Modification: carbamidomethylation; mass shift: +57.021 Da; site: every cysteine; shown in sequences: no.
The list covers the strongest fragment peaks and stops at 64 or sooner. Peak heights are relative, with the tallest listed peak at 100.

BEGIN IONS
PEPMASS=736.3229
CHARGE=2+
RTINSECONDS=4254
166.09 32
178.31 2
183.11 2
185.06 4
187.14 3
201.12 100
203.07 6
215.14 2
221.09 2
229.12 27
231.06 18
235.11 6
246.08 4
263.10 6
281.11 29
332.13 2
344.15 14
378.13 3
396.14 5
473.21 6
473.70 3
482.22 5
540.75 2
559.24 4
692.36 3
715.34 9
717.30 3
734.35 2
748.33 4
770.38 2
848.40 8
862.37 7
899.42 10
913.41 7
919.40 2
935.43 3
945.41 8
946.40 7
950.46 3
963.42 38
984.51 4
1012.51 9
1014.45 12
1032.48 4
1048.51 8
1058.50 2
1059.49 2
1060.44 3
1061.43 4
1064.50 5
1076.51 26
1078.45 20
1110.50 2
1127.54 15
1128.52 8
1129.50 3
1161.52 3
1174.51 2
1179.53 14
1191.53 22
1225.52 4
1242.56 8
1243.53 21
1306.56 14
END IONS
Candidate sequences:
#1 DIDNTRM[Oxidation]TLDDF: very high
Modified residues: oxidation on M7; Chemical formula: C60H94N16O25S; Calculated monoisotopic mass: 1470.6297 Da; Intensity explained: 84%; Bonds covered: 10 of 11; From protein: Keratin, type I cytoskeletal 9 (KRT9, P35527)
Fragment assignments: 166.09 -> y(1), 187.14 -> internal TL-CO, 201.12 -> a(2), 203.07 -> internal DD-CO, 215.14 -> internal TL, 229.12 -> b(2), 231.06 -> internal DD, 263.10 -> y(2)-H2O, 281.11 -> y(2), 344.15 -> b(3), 378.13 -> y(3)-H2O, 396.14 -> y(3), 473.21 -> b(8)-H2O++, 473.70 -> b(8)-NH3++, 482.22 -> b(8)++, 559.24 -> b(5), 715.34 -> b(6), 862.37 -> b(7), 899.42 -> b(8)-CH4SO, 913.41 -> y(7), 935.43 -> a(8), 945.41 -> b(8)-H2O, 946.40 -> b(8)-NH3, 950.46 -> y(8)-CH4SO, 963.42 -> b(8), 1012.51 -> b(9)-CH4SO, 1014.45 -> y(8), 1048.51 -> a(9), 1058.50 -> b(9)-H2O, 1059.49 -> b(9)-NH3, 1064.50 -> y(9)-CH4SO, 1076.51 -> b(9), 1110.50 -> y(9)-H2O, 1127.54 -> b(10)-CH4SO, 1174.51 -> b(10)-NH3, 1179.53 -> y(10)-CH4SO, 1191.53 -> b(10), 1225.52 -> y(10)-H2O, 1242.56 -> b(11)-CH4SO, 1243.53 -> y(10), 1306.56 -> b(11)

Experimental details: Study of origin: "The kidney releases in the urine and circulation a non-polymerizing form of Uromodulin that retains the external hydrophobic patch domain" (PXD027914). The sample material stems from Homo sapiens. Sample details: method: Orbitrap Fusion Lumos, chymotrypsin digest, EThcD. Cleavage enzyme: chymotrypsin. These are HCD spectra.